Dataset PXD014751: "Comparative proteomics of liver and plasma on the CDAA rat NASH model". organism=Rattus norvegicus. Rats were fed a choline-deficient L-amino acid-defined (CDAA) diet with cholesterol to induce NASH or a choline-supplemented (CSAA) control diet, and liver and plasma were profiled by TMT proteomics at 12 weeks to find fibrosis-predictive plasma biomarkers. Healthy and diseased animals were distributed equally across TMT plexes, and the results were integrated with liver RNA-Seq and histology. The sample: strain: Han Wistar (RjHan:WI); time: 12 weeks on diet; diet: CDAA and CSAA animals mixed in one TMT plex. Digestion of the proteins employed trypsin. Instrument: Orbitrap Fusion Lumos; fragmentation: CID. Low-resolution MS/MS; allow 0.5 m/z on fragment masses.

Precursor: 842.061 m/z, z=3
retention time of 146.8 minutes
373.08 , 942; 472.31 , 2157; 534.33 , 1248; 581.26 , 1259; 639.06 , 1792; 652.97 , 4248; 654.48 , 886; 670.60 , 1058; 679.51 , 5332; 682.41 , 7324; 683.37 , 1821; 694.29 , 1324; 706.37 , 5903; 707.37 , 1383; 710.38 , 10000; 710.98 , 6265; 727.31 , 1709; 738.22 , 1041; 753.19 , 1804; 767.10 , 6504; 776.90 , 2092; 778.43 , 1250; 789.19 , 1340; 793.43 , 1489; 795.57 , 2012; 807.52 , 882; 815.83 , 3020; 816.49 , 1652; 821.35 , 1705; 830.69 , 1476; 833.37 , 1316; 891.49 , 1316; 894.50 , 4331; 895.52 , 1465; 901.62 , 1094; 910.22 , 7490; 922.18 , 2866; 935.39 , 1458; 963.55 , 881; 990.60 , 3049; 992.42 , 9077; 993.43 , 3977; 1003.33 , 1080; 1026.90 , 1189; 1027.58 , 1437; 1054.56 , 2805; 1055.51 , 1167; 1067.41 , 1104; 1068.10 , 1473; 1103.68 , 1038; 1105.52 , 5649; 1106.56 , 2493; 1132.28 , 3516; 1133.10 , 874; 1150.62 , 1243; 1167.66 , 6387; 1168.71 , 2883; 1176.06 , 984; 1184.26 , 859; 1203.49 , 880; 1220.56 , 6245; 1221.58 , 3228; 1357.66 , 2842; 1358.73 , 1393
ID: (tmt)-NQPLPDC(cam)IHDIGNDWEESR
Chance of being right: 99%
Modifications: a TMT 6/10/11-plex tag on the N-terminus and carbamidomethylation on C7; Elemental formula: C104[13C]4H163N30[15N]O37S; Monoisotopic mass: 2523.1651 Da; Share of listed intensity explained: 75%; From protein: Integral membrane transport protein UST5r (Ust5r, A0A9K3Y8C4); Neutral mass: 2523.161 Da; Stretches of unproven order: N1-Q2, P3-L4, P5-D6, S18-R19
Peak annotations:
373.08 , 942 unassigned; 472.31 , 2157 b2; 534.33 , 1248 unassigned; 581.26 , 1259 unassigned; 639.06 , 1792 unassigned; 652.97 , 4248 b9++ or y16+++; 654.48 , 886 a4; 670.60 , 1058 unassigned; 679.51 , 5332 y11++; 682.41 , 7324 b4; 683.37 , 1821 b4 M+1; 694.29 , 1324 unassigned; 706.37 , 5903 y5; 707.37 , 1383 y5 M+1; 710.38 , 10000 b10++; 710.98 , 6265 unassigned; 727.31 , 1709 unassigned; 738.22 , 1041 unassigned; 753.19 , 1804 unassigned; 767.10 , 6504 b11++; 776.90 , 2092 unassigned; 778.43 , 1250 unassigned; 789.19 , 1340 unassigned; 793.43 , 1489 unassigned; 795.57 , 2012 b12++; 807.52 , 882 unassigned; 815.83 , 3020 y13++; 816.49 , 1652 unassigned; 821.35 , 1705 y6; 830.69 , 1476 unassigned; 833.37 , 1316 unassigned; 891.49 , 1316 unassigned; 894.50 , 4331 b6; 895.52 , 1465 b6 M+1; 901.62 , 1094 unassigned; 910.22 , 7490 b14++; 922.18 , 2866 y15++; 935.39 , 1458 y7; 963.55 , 881 unassigned; 990.60 , 3049 unassigned; 992.42 , 9077 y8; 993.43 , 3977 y8 M+1; 1003.33 , 1080 b15++; 1026.90 , 1189 y17++; 1027.58 , 1437 unassigned; 1054.56 , 2805 b7; 1055.51 , 1167 b7 M+1; 1067.41 , 1104 b16++; 1068.10 , 1473 unassigned; 1103.68 , 1038 unassigned; 1105.52 , 5649 y9; 1106.56 , 2493 y9 M+1; 1132.28 , 3516 b17++; 1133.10 , 874 unassigned; 1150.62 , 1243 b8-NH3; 1167.66 , 6387 b8; 1168.71 , 2883 b8 M+1; 1176.06 , 984 unassigned; 1184.26 , 859 unassigned; 1203.49 , 880 y10-NH3; 1220.56 , 6245 y10; 1221.58 , 3228 y10 M+1; 1357.66 , 2842 y11; 1358.73 , 1393 y11 M+1